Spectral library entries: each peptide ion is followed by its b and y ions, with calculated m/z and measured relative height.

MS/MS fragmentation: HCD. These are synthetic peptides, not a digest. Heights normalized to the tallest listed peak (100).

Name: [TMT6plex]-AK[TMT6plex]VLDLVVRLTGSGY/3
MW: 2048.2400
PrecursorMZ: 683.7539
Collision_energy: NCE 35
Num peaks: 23
182.081 12 y1
239.103 11 y2
301.207 6 b1
326.135 3 y3
329.736 14 b2++
379.270 21 b3++
435.812 21 b4++
484.204 3 y5
493.326 100 b5++
549.868 24 b6++
599.402 32 b7++
648.936 11 b8++
726.987 4 b9++
753.389 3 y7
852.457 9 y8
875.027 7 y14++
906.080 2 b13++
934.590 3 b14++
951.526 7 y9
985.645 3 b5
1064.610 26 y10
1179.637 8 y11
1292.721 5 y12

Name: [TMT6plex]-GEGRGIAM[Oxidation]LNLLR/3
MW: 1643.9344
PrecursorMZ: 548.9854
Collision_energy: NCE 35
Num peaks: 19
175.119 100 y1
288.203 4 y2
315.182 30 b4++
343.693 9 b5++
401.287 9 y3
416.234 26 b2
435.753 13 b7++
509.271 17 b8++
515.330 22 y4
565.813 9 b9++
615.361 13 y11++
622.835 52 b10++
628.414 30 y5
679.377 26 b11++
679.882 22 y12++
735.919 17 b12++
775.449 9 y6
846.487 13 y7
1016.592 4 y9

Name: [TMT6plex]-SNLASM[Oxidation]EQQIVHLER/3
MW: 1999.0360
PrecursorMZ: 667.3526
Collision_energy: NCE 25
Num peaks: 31
175.119 28 y1
277.656 26 y4++
304.162 23 y2
327.190 13 y5++
383.732 10 y6++
417.246 31 y3
431.245 8 b2
447.761 10 y7++
511.791 15 y8++
544.329 28 b3
554.305 82 y4
576.312 10 y9++
615.366 77 b4
649.830 13 y10++
653.373 100 y5
693.346 15 y11++
702.398 46 b5
728.864 3 y12++
766.457 62 y6
792.406 28 b12++
848.948 15 b13++
849.434 41 b6
894.516 56 y7
913.469 21 b14++
978.476 31 b7
1022.574 21 y8
1106.535 15 b8
1151.617 13 y9
1234.594 13 b9
1347.678 3 b10
1446.746 8 b11

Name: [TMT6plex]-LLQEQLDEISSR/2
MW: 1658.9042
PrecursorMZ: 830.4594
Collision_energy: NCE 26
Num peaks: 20
175.119 15 y1
262.151 3 y2
343.254 45 b1
349.183 10 y3
456.338 38 b2
462.267 29 y4
584.397 21 b3
591.310 100 y5
706.337 7 y6
713.440 25 b4
819.421 8 y7
841.498 13 b5
947.479 21 y8
954.582 13 b6
1069.609 82 b7
1076.522 18 y9
1198.652 29 b8
1204.580 30 y10
1311.736 16 b9
1317.664 40 y11

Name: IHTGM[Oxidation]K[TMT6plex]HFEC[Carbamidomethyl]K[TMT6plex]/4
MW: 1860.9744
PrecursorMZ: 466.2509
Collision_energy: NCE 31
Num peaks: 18
251.150 38 b2
268.657 2 y2++
350.862 2 b7+++
352.198 3 b3
376.276 15 y1
399.885 1 b8+++
406.712 7 y4++
436.250 3 y6+++
475.242 5 y5++
504.269 13 y8+++
525.789 3 b7++
536.306 37 y2
537.951 100 y9+++
583.637 28 y10+++
665.349 29 y3
755.899 2 y8++
812.417 15 y4
949.476 2 y5